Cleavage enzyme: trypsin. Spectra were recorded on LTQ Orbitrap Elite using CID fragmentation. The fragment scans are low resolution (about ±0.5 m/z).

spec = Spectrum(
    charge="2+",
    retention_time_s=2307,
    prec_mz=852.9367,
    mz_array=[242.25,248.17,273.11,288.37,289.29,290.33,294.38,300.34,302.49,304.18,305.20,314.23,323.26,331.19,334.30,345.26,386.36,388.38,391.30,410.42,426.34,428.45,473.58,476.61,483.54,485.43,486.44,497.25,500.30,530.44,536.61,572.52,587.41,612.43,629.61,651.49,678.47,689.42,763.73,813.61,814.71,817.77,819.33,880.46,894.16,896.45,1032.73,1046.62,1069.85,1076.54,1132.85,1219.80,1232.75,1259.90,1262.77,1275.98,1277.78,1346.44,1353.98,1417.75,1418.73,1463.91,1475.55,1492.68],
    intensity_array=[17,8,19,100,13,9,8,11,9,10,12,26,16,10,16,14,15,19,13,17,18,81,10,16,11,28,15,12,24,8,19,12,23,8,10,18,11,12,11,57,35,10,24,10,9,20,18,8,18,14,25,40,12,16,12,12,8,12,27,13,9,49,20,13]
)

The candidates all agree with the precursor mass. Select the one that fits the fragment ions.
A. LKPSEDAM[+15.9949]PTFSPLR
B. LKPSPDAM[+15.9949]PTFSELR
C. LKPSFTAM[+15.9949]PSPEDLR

The answer is LKPSFTAM[+15.9949]PSPEDLR, option C.

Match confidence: 99%
Fragment annotation: y2 288.37 | y7 813.61 | y13 1463.91 | y7 iso1 814.71 | y10 1132.85 | b4 426.34 | b2 242.25 | y3-NH3 386.36 | b10 1076.54 | b13 1417.75 | y11-NH3 1262.77 | y5 629.61 | b13 iso1 1418.73 | y5-NH3 612.43